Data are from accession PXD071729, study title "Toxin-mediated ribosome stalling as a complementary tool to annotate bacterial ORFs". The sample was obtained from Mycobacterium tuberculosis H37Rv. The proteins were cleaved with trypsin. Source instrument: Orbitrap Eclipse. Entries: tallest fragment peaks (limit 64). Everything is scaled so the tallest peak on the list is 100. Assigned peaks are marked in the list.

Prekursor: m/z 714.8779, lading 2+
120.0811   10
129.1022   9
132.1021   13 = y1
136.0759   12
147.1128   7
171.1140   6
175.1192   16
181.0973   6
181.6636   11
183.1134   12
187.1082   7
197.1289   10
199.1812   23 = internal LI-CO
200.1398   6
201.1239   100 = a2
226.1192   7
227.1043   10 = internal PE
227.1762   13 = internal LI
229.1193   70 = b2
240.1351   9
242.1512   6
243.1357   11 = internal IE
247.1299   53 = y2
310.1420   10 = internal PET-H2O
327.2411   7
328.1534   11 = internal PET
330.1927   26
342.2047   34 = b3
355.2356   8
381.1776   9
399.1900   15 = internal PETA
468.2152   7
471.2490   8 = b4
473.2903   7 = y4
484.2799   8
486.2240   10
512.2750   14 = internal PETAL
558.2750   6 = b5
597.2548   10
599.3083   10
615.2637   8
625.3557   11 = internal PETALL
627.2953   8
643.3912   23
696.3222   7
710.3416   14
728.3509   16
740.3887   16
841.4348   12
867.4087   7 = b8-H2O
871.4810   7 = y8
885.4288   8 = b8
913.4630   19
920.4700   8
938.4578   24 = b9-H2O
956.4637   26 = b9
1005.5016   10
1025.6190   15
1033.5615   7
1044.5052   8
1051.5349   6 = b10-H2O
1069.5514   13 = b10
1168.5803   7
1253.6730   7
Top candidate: DLIESPETALLDL [99%]
Modified residues: none
Calculated mass: 1427.7395 Da
Precursor error: +1.2 ppm
Intensity explained: 55%
Taxon: Mycobacterium tuberculosis
Measured neutral mass: 1427.741 Da
Stretches of unproven order: D1-L2, P6-T8